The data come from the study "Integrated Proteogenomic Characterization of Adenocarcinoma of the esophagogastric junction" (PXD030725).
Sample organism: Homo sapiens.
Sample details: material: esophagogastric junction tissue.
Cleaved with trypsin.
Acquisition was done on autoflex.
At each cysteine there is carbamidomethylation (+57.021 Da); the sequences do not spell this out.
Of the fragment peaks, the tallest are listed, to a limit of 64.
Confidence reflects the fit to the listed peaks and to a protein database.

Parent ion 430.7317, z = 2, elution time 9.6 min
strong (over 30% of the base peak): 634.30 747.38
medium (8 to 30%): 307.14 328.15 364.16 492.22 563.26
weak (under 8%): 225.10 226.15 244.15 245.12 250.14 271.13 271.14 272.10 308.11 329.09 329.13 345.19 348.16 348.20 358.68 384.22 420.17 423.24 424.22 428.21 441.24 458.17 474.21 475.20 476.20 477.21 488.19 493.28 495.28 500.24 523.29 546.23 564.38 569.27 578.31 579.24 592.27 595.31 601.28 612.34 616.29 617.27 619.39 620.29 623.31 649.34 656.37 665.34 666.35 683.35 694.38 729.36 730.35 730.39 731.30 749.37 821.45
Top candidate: ILAAQGCK
Probability correct: 99%
Alternative assignments: none found
Monoisotopic mass: 859.4586 Da; Intensity explained: 62%; Taxon: Homo sapiens; Measured neutral mass: 859.449 Da
Fragment matches: 307.14 -> y2 | 364.16 -> y3 | 492.22 -> y4 | 563.26 -> y5 | 634.30 -> y6 | 747.38 -> y7 | 474.21 -> y4-H2O | 475.20 -> y4-NH3 | 546.23 -> y5-NH3 | 617.27 -> y6-NH3 | 730.35 -> y7-NH3 | 384.22 -> int. LAAQ